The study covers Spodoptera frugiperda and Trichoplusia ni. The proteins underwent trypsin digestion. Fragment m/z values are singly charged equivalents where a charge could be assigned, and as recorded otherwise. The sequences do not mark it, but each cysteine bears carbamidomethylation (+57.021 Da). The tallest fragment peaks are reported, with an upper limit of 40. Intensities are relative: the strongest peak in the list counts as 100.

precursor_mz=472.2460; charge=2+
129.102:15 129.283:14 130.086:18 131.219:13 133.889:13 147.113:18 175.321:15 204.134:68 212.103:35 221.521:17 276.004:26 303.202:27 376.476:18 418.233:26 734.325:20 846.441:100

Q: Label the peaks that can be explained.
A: 147.113 y1+ +K | 204.134 y2+ +G | 303.202 y3+ +V | 418.233 y4+ +D | 846.441 y8+ | 212.103 b2+ +PN | 129.102 y1-H2O+ | 130.086 y1-NH3+

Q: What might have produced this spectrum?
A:
* PNTNVDVGK 0.99